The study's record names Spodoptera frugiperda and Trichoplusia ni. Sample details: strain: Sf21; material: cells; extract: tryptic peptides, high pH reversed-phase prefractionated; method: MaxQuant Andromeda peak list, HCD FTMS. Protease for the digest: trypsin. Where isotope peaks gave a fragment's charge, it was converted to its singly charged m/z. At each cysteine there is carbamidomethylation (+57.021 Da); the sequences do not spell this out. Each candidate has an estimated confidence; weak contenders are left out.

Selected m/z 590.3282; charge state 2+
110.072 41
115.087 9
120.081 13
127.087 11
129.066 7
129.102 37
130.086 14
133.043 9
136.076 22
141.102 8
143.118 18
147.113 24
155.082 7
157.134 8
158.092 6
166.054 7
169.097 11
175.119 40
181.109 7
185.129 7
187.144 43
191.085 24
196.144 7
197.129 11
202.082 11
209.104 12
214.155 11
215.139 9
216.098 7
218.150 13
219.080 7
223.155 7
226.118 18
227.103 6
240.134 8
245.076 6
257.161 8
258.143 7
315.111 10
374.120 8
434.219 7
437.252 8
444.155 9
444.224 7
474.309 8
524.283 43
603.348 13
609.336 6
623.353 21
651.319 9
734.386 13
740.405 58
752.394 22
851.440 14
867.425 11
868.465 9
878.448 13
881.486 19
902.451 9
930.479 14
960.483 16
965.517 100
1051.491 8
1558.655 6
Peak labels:
175.12,y1 +R
474.31,y4 +LSV
603.35,y5 +E
740.41,y6 +H
868.47,y7 +Q
965.52,y8 +P
215.14,b2 +TL
158.09,y1-NH3
257.16,y2-NH3
851.44,y7-NH3
197.13,b2-H2O
187.14,a2
110.07,imm H
Proposed sequence: TLPQHELSVR, firm, 99%
Modified residues: none
Monoisotopic mass: 1178.6408 Da
Precursor neutral mass: 1178.642 Da
Cleavage: one end was not made by the enzyme
Order taken from the database: T1-L2, L7-V9